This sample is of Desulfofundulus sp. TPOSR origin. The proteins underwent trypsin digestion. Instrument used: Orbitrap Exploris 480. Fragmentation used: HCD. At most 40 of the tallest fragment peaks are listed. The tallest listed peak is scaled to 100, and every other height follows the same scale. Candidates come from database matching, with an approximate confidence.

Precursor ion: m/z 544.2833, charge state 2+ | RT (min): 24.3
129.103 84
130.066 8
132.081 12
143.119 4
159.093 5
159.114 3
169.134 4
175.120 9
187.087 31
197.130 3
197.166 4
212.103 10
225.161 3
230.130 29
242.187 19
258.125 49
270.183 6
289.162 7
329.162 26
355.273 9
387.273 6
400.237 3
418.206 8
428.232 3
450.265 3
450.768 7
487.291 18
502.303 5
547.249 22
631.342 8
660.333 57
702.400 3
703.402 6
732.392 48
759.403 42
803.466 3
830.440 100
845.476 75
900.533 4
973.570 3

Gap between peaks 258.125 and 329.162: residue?
The gap is 71.037, which matches alanine (A), residue mass 71.037.

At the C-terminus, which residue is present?
Arginine, written R.

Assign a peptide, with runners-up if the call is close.
AWAVIEENR
Confidence: 99%
Lower-ranked matches: none close

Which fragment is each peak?
* 830.440 = y7
* 660.333 = y5
* 258.125 = b2
* 759.403 = y6
* 230.130 = a2
* 329.162 = b3
* 547.249 = y4
* 175.120 = y1
* 418.206 = y3
* 289.162 = y2
* 159.093 = imm W
* 400.237 = a4
* 428.232 = b4

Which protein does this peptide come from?
Aspartate aminotransferase (SAMN02745219_03141, A0A1M6LFM0, Desulfofundulus thermosubterraneus), residues 208 to 216.